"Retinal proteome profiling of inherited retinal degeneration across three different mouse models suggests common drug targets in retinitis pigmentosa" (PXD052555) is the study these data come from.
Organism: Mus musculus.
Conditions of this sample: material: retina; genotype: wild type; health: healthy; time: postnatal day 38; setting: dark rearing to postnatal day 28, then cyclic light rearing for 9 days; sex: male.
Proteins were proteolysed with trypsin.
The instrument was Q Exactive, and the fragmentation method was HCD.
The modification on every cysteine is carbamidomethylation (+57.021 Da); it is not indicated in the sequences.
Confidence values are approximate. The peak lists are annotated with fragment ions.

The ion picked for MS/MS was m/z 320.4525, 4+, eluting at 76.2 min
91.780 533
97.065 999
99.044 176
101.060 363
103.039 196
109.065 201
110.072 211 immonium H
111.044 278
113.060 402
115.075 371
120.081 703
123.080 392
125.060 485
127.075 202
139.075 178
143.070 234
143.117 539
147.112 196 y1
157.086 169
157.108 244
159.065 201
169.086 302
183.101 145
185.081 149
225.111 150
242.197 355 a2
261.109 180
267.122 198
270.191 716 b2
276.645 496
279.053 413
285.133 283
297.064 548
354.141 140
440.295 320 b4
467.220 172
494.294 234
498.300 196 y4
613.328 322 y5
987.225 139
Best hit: RILGLLDTHLK
Confidence: firm
PTMs: none
Elemental formula: C58H103N17O15
Calculated monoisotopic mass: 1277.7820 Da
Precursor mass error: -0.8 ppm
Backbone bonds with an ion: 5 of 10
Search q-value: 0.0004
From protein: Elongation factor 1-gamma (Eef1g, Q9D8N0)
Protein's organism: Mus musculus